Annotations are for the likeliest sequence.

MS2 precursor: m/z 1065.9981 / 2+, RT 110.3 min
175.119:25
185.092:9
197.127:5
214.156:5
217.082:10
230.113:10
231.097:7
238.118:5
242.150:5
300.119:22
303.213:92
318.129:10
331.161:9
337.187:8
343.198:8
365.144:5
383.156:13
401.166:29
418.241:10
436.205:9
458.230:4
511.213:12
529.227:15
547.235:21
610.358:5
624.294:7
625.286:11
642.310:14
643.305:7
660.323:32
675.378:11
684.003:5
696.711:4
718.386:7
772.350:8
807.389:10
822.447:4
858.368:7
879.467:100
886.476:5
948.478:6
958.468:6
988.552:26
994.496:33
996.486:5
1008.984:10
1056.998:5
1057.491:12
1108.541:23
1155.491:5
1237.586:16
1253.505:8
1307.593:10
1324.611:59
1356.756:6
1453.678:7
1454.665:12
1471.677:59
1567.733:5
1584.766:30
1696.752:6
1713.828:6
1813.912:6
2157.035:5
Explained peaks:
  175.119 y1
  303.213 y2
  418.241 y3
  675.378 y6
  822.447 y7
  879.467 y8
  994.496 y9
  1108.541 y10
  1237.586 y11
  1324.611 y12
  1471.677 y13
  1584.766 y14
  217.082 b2
  318.129 b3
  547.235 b5
  660.323 b6
  807.389 b7
  1307.593 y12-17
  1453.678 y13-18
  1454.665 y13-17
  1567.733 y14-17
  300.119 b3-18
  401.166 b4-18
  529.227 b5-18
  642.310 b6-18
  1056.998 parent-18^2
  1057.491 parent-17^2
  214.156 internal QL-28
  230.113 internal TQ
  242.150 internal QL
  331.161 internal TTQ
  343.198 internal TQL
Proposed peptide: DTTTQLFSENN(+0.98)GFGSIDKR
P(correct): 0.99
Other contenders: n/a
Monoisotopic mass: 2129.9865 Da
Precursor error: -2.3 ppm
Bonds covered: 14 of 18
Neutral mass: 2129.982 Da
Residues the ladder does not order: D1-T2, T4-Q5, G14-I16

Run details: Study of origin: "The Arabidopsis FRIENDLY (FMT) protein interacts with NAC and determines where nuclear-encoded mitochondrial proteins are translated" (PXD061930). Derived from Arabidopsis thaliana. The study asks which proteins are near the Arabidopsis FRIENDLY (FMT) protein during translation, using TurboID proximity labelling. Seedlings expressing Turbo-FMT or the Turbo-YFP control were labelled with biotin, with or without prior cycloheximide to block translation. Biotinylated proteins were purified and identified by LC-MS/MS. Sample conditions: material: seedlings; time: 8 days growth, 6 h biotin labelling; medium: liquid medium; extract: streptavidin-purified biotinylated proteins, on-bead trypsin digest. Digestion of the proteins employed trypsin. These spectra were measured on Q Exactive Plus.